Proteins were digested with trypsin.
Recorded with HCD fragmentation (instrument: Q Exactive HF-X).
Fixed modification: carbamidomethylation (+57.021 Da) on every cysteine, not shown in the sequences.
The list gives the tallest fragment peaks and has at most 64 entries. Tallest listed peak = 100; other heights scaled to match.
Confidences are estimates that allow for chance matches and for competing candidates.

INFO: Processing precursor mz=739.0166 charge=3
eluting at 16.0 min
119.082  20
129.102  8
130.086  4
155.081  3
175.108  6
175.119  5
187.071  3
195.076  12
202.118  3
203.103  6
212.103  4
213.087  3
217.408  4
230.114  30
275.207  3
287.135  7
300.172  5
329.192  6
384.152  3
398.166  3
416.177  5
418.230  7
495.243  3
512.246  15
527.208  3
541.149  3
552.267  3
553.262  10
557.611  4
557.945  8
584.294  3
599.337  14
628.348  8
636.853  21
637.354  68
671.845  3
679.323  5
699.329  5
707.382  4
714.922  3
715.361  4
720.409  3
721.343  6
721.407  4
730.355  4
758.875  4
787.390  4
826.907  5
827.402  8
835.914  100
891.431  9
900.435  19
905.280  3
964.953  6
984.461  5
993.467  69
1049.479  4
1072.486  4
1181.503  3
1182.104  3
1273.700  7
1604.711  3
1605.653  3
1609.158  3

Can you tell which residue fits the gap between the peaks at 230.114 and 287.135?
The observed gap, 57.021, agrees with the residue mass of glycine (G), 57.021.

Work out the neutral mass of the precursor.
Multiplying (m/z − 1.00728) by 3 gives a neutral mass of 2214.028 Da.

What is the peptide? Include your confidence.
TQGEEPGSSTGEK(gg)VDNRPGR
Posterior probability: 99%

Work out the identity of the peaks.
155.081 is internal-PG | 175.119 is y1 | 187.071 is internal-GE | 202.118 is a2 | 212.103 is b2-H2O | 213.087 is b2-NH3 | 230.114 is b2 | 287.135 is b3 | 300.172 is y5 2+ | 329.192 is y3 | 398.166 is b4-H2O | 416.177 is b4 | 527.208 is b5-H2O | 584.294 is y9-NH3 2+ | 599.337 is y5 | 671.845 is y11 2+ | 715.361 is y12 2+ | 758.875 is y13 2+ | 787.390 is y14 2+ | 826.907 is y15-H2O 2+ | 827.402 is y15-NH3 2+ | 835.914 is y15 2+ | 891.431 is y16-H2O 2+ | 900.435 is y16 2+ | 964.953 is y17 2+ | 984.461 is y18-H2O 2+ | 993.467 is y18 2+

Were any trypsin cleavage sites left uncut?
There are none.

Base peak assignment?
You are looking at y15 2+ at m/z 835.914, which corresponds to the last 15 residues (PGSSTGEKVDNRPGR), charge 2+.

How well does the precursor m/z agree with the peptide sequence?
Error +0.8 ppm vs. calculated m/z 739.0160.

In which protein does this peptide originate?
STM1-like N-terminal domain-containing protein (A0A0F7SWX1), residues 67 to 86.